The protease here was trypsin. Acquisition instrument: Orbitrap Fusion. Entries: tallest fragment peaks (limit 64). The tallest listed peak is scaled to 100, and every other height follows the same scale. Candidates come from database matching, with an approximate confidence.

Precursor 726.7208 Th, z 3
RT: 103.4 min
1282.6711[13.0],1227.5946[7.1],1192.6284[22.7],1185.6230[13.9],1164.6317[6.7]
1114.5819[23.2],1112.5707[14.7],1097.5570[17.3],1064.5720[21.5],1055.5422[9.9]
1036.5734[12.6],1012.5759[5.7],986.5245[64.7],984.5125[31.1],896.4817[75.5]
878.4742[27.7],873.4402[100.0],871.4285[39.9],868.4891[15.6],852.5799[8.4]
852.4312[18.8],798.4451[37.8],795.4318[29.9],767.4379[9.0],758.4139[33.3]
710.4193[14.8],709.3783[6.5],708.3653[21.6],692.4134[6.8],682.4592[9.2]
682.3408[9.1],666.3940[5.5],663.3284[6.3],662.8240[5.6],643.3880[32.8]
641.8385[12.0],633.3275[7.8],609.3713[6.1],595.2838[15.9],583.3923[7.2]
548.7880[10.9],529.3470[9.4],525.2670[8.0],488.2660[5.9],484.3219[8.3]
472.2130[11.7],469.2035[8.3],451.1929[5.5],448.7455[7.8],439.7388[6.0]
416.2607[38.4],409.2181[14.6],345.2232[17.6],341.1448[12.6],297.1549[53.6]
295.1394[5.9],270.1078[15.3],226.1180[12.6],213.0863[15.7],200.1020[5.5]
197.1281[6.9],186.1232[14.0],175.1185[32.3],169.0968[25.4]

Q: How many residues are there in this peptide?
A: It has 20 residues.

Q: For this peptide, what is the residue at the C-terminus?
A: It is arginine (R).

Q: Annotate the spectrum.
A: {"internal PA": 169.0968, "y(1)": 175.1185, "internal AQ": 200.1020, "internal PAQ": 297.1549, "y(3)": 345.2232, "y(4)": 416.2607, "b(8)-H2O(2+)": 439.7388, "b(8)(2+)": 448.7455, "b(4)": 472.2130, "b(9)-H2O(2+)": 488.2660, "internal PAQID": 525.2670, "y(5)": 529.3470, "y(10)-H2O(2+)": 548.7880, "y(12)-NH3(2+)": 633.3275, "y(12)(2+)": 641.8385, "y(6)": 643.3880, "y(7)": 758.4139, "a(7)": 767.4379, "b(7)": 795.4318, "a(8)": 868.4891, "y(8)": 873.4402, "b(8)-H2O": 878.4742, "b(8)": 896.4817, "y(9)": 986.5245, "a(10)": 1036.5734, "b(10)": 1064.5720, "y(10)-NH3": 1097.5570, "y(10)": 1114.5819, "a(11)": 1164.6317, "y(11)": 1185.6230, "b(11)": 1192.6284, "y(12)": 1282.6711}

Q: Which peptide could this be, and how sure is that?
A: ADERPLLTPAQIDDNIAGIR
Chance of being right: 99%

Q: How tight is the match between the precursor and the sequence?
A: Expected m/z 726.7220; deviation -1.6 ppm.

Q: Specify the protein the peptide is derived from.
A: Tyrosine--tRNA ligase (tyrS, Q5LQK5, Ruegeria pomeroyi), residues 89 to 108.

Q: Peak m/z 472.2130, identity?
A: m/z: 472.2130 | Ion: b(4) | Description: the first 4 residues (ADER), charge 1+